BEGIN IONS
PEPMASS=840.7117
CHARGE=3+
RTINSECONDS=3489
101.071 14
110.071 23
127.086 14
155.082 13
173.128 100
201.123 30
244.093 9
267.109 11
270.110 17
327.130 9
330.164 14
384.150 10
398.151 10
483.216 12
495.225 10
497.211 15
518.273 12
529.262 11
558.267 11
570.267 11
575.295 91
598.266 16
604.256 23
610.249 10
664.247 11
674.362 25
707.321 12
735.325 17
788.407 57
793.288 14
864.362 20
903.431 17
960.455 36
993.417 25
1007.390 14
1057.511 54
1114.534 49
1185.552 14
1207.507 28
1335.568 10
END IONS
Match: TVEMHHEEVDQAGPGDNVGFN(-17.03)VR (70%)
Observed mass: 2519.113 Da
Labelled peaks: 101.071 = immonium Q | 110.071 = immonium H | 127.086 = GP-CO internal | 155.082 = GP internal | 173.128 = a2 | 201.123 = b2 | 244.093 = DQ internal | 267.109 = HE internal | 270.110 = PGD internal | 327.130 = GPGD internal | 330.164 = b3 | 384.150 = PGDN internal | 398.151 = EMH internal | 497.211 = b8²⁺ | 518.273 = y4 | 529.262 = y10²⁺ | 558.267 = y5-NH3 | 575.295 = y5 | 598.266 = b5 | 604.256 = b10²⁺ | 674.362 = y6 | 735.325 = b6 | 788.407 = y7 | 864.362 = b7 | 903.431 = y8 | 960.455 = y9 | 993.417 = b8 | 1057.511 = y10 | 1114.534 = y11 | 1185.552 = y12 | 1207.507 = b10 | 1335.568 = b11

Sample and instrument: Sample: Haloferax volcanii. Sample details: material: cytoplasmic extract, nickel affinity eluate; extract: His6-tag co-affinity isolation, tryptic digest. The digestion used trypsin. MS2 spectra: HCD, acquired on LTQ Orbitrap Velos.